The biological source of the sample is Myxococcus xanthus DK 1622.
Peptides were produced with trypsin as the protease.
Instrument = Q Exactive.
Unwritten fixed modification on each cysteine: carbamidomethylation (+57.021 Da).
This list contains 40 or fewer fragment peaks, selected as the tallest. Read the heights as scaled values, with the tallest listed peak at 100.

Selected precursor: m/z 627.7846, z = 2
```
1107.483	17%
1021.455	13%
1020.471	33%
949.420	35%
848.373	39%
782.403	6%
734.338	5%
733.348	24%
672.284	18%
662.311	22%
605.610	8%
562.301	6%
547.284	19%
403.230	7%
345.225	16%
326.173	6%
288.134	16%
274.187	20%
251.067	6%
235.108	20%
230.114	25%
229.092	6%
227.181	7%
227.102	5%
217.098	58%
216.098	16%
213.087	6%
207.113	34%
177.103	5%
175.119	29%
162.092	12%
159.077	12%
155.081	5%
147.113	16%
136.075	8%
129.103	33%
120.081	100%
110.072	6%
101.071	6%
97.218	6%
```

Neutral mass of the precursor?
Result 1253.555 Da; calc: (m/z − 1.00728) × 2.

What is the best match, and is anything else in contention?
FSATDADSDAVR (prob. 0.99)

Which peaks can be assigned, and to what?
- imm. F, 120.081
- internal-SA, 159.077
- y1+, 175.119
- a2+, 207.113
- b2-H2O+, 217.098
- b2+, 235.108
- y2+, 274.187
- b3-H2O+, 288.134
- y3+, 345.225
- y5+, 547.284
- y6+, 662.311
- y7+, 733.348
- y8+, 848.373
- y9+, 949.420
- y11+, 1107.483

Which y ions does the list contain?
y1, y2, y3, y5, y6, y7, y8, y9 and y11.

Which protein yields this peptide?
Ig-like domain-containing protein (MXAN_4439, Q1D413), residues 377 to 388.

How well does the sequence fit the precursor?
+1.8 ppm, based on a calculated m/z of 627.7835.